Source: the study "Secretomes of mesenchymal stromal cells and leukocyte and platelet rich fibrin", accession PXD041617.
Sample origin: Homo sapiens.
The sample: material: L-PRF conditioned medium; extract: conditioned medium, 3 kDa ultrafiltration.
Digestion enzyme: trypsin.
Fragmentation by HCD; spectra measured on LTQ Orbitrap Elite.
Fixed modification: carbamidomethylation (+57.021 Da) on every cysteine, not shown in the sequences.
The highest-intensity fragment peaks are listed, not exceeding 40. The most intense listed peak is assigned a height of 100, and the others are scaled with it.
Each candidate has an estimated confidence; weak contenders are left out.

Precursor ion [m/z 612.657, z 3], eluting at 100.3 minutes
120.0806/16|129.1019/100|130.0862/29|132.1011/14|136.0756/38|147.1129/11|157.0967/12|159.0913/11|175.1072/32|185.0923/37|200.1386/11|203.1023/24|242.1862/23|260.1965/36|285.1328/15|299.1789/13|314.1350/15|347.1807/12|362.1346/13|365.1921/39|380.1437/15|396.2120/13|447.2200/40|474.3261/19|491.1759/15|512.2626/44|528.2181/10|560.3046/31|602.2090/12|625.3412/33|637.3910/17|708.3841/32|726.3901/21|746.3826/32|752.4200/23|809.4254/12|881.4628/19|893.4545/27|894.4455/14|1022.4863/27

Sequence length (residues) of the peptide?
Number of residues: 15.

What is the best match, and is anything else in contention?
NLHFLTTQEDYTLKI, secure, 99%

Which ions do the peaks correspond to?
| m/z | ion |
|---|---|
| 120.0806 | F immonium |
| 132.1011 | y1 |
| 136.0756 | Y immonium |
| 175.1072 | internal TT-CO |
| 185.0923 | internal TT-H2O |
| 200.1386 | a2 |
| 203.1023 | internal TT |
| 242.1862 | y2-H2O |
| 260.1965 | y2 |
| 285.1328 | internal HF |
| 347.1807 | b3-H2O |
| 362.1346 | internal DYT-H2O |
| 365.1921 | b3 |
| 380.1437 | internal DYT |
| 474.3261 | y4 |
| 512.2626 | b4 |
| 625.3412 | b5 |
| 637.3910 | y5 |
| 708.3841 | b6-H2O |
| 726.3901 | b6 |
| 752.4200 | y6 |
| 809.4254 | b7-H2O |
| 881.4628 | y7 |

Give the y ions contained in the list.
y1, y2, y4, y5, y6 and y7.

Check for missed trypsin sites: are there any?
Cleavage did not occur after K14; the total is 1.